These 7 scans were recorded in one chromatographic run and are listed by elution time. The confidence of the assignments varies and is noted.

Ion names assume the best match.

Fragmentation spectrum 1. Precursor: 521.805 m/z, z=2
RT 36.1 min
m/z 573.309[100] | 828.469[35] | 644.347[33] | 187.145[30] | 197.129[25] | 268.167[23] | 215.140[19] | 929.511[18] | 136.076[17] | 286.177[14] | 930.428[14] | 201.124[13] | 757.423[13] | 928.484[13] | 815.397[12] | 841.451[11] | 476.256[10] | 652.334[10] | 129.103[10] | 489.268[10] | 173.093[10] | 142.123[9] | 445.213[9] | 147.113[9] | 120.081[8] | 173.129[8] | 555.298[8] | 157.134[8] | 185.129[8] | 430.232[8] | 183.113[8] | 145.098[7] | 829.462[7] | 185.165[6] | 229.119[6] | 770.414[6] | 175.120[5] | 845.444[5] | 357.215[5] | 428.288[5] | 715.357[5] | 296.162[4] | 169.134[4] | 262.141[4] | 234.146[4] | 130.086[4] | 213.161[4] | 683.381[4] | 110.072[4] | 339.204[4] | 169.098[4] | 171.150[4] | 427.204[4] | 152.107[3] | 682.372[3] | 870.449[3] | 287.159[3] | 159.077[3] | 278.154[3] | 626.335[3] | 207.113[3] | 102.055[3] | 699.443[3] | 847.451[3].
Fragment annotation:
147.113: y1
278.154: y2
476.256: y4
573.309: y5
287.159: y5(2+)
644.347: y6
828.469: y8
929.511: y9
215.140: b2
286.177: b3
129.103: y1-H2O
130.086: y1-NH3
555.298: y5-H2O
626.335: y6-H2O
197.129: b2-H2O
268.167: b3-H2O
187.145: a2
145.098: TA-CO internal
157.134: AL-CO internal
169.098: AP internal
173.093: TA internal
185.129: AL internal
296.162: PPT internal
357.215: TALA internal
427.204: PPTM internal
Call: ITALAPPTMK [very high]
Measured neutral mass: 1041.595 Da
Peptide ends: one end was not made by the enzyme
Order taken from the database: P7-T8

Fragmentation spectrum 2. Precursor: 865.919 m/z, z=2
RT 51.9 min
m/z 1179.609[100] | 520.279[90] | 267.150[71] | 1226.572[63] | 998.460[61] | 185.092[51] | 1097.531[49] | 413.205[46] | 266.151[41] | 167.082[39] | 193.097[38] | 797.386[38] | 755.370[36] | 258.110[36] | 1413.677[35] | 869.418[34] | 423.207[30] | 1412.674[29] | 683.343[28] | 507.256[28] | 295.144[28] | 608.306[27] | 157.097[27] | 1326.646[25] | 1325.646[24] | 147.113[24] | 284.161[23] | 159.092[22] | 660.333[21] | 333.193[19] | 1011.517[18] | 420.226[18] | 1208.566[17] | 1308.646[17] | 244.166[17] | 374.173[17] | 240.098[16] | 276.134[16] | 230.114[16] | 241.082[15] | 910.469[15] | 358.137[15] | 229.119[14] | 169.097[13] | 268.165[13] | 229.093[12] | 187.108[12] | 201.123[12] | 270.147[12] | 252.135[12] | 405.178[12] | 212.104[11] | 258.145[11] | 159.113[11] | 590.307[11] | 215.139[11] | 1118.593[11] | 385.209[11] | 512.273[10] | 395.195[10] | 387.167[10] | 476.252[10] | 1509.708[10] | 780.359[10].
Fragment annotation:
147.113: y1
333.193: y2
420.226: y3
797.386: y6
1226.572: y10
1325.646: y11
1412.674: y12
755.370: y13(2+)
405.178: b4
780.359: y6-NH3
1208.566: y10-H2O
387.167: b4-H2O
193.097: a2
266.151: PSV-H2O internal
284.161: PSV internal
159.092: imm W
1326.646: y11+i
1413.677: y12+i
Call: GYPSVDVTNFTESWK selected as M+1 [high]
Measured neutral mass: 1729.823 Da (M+1 peak)
Order taken from the database: G1-Y2, D6-N9, F10-E12
Likely interfering peptide: FFQEPATINYPFEK (2+, m/z 865.92): b2 295.144, b3 423.207, y4 520.279, y5 683.343, y7 910.469, y8 1011.517, y10 1179.609, y11 1308.646

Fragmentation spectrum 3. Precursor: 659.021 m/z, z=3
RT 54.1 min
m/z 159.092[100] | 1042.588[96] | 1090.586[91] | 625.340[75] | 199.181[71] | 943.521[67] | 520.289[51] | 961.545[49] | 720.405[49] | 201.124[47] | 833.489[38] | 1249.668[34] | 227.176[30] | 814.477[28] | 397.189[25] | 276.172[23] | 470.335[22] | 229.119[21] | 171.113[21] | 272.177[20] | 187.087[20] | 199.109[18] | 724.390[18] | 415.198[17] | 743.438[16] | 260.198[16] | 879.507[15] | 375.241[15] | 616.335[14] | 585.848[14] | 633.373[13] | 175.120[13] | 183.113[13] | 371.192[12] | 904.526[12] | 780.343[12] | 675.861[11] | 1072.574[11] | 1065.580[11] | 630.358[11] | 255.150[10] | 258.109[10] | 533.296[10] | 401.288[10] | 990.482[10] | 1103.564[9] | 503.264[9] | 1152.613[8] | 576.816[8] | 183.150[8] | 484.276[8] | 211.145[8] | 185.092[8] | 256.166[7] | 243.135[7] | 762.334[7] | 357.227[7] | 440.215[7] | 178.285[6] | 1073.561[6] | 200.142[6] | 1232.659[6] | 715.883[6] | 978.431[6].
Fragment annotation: no ion series assigned
Call: no peptide assigned
Measured neutral mass: 1974.041 Da

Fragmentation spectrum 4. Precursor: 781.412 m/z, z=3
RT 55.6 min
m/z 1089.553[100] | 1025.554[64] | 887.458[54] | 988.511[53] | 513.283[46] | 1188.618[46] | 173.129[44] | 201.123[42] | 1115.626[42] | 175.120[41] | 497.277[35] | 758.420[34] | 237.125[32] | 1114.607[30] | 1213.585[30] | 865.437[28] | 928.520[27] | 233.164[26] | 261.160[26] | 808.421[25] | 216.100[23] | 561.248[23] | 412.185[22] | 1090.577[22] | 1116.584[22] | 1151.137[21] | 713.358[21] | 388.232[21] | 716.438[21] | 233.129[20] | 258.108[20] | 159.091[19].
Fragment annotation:
175.120: y1
388.232: y3
758.420: y6
887.458: y7
988.511: y8
1089.553: y9
1188.618: y10
Call: DSPIAQVNISQVTTEQELVNR selected as M+1 [high]
Measured neutral mass: 2341.214 Da (M+1 peak)
Order taken from the database: D1-Q11, Q16-L18, V19-N20

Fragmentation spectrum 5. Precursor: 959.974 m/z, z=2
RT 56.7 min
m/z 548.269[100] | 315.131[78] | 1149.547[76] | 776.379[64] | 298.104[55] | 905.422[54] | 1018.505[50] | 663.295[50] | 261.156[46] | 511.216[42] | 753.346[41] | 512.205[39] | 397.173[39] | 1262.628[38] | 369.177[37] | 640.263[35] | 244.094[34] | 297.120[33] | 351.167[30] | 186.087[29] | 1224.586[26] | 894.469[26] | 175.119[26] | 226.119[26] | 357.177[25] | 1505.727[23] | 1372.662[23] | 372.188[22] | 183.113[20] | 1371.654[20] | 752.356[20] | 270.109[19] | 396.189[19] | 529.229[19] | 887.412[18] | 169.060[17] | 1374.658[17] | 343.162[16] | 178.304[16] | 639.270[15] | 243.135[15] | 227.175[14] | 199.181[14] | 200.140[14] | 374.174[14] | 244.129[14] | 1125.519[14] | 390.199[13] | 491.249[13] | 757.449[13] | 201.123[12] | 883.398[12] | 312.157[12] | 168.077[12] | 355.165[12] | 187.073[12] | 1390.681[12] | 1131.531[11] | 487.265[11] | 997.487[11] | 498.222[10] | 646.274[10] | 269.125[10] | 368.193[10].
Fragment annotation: no ion series assigned
Call: no confident match
Measured neutral mass: 1917.933 Da

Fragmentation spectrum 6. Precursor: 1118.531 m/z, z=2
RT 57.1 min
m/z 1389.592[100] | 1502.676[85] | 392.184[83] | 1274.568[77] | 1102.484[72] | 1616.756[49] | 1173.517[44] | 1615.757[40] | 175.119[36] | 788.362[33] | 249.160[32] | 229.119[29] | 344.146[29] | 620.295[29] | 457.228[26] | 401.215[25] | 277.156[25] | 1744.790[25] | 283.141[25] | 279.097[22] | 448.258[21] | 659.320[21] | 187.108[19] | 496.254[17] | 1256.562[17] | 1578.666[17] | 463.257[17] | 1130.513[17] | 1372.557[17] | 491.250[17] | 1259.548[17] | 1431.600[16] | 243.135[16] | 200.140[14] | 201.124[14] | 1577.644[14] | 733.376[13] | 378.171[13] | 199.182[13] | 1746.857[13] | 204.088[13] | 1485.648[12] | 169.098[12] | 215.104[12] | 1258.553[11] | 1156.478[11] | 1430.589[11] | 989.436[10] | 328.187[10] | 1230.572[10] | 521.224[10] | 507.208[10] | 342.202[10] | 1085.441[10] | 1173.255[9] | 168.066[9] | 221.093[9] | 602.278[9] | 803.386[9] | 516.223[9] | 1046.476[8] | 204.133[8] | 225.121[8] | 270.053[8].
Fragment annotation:
175.119: y1
496.254: y4
659.320: y5
788.362: y6
1102.484: y9
1173.517: y10
1274.568: y11
1389.592: y12
1502.676: y13
277.156: b2
733.376: b6
1085.441: y9-NH3
1156.478: y10-NH3
1256.562: y11-H2O
1372.557: y12-NH3
1485.648: y13-NH3
249.160: a2
201.124: EV-CO internal
229.119: EV internal
328.187: VEV internal
342.202: EVI internal
392.184: YEV internal
457.228: EVEV internal
521.224: YEVE internal
Call: LYEVEVIDTAGQEEYSSFR selected as M+1 [low] / LYEVEIVDTAGQEEYSSFR selected as M+1 [very low]
Two adjacent residues could be the other way round.
Measured neutral mass: 2235.047 Da (M+1 peak)

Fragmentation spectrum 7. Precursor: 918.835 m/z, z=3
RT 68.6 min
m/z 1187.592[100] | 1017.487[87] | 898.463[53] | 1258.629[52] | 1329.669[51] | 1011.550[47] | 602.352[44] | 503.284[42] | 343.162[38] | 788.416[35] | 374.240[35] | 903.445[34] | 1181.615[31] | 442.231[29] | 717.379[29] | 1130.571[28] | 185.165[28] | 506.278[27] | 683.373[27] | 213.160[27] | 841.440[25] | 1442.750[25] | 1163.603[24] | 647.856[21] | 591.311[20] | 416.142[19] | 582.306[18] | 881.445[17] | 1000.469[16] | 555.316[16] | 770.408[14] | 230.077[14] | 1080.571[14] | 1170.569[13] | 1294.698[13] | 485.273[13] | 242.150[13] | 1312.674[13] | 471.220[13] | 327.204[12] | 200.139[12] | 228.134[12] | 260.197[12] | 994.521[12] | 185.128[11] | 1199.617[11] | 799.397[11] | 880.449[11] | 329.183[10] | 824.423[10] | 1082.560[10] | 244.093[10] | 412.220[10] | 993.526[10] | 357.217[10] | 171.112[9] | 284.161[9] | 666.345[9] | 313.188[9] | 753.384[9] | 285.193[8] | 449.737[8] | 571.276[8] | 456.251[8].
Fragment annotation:
1181.615: y10
591.311: y10(2+)
1294.698: y11
647.856: y11(2+)
213.160: b2
327.204: b3
456.251: b4
1163.603: y10-H2O
582.306: y10-H2O(2+)
1442.750: b13-NH3
185.165: a2
Call: LVNERLIAMAYGQIGMIQSYAQRK selected as M+1 [low]
Measured neutral mass: 2753.483 Da (M+1 peak)

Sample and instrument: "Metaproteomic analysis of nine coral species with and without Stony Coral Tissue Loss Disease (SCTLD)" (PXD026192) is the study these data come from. Experimental condition: organism: Pseudodiploria strigosa; material: coral nubbin (tissue with skeleton). Enzymatic digestion was performed using trypsin. Instrument used: Orbitrap Fusion Lumos.